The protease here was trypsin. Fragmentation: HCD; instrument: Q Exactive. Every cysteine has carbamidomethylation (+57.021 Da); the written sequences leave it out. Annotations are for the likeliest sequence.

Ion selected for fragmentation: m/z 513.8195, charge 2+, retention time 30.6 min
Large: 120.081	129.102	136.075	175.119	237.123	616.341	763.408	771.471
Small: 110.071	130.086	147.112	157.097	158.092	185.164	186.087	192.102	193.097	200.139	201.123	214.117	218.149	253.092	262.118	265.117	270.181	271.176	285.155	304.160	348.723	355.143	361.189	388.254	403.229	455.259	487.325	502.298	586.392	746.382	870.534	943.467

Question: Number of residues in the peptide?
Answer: 11 amino acid residues.

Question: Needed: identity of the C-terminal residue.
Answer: Lysine, written K.

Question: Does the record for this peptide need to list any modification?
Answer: No modification to report.

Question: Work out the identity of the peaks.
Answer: y1 +K = 147.112, y2 +A = 218.149, y4 +AV = 388.254, y5 +V = 487.325, y6 +V = 586.392, y8 +GQ = 771.471, y9 +V = 870.534, b2 +GV = 157.097, y1-NH3 = 130.086, y2-H2O = 200.139, y2-NH3 = 201.123, a2 = 129.102, int VVA = 270.181, int VGQ = 285.155

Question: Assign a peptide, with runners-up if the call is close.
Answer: GVVGQVVAVAK
Conf.: very high
Could also be: none in contention

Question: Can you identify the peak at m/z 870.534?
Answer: The annotation at m/z 870.534 is y9, which stands for the last 9 residues (VGQVVAVAK), charge 1+.

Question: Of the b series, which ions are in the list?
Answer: b2.

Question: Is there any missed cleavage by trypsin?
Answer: Count: 0.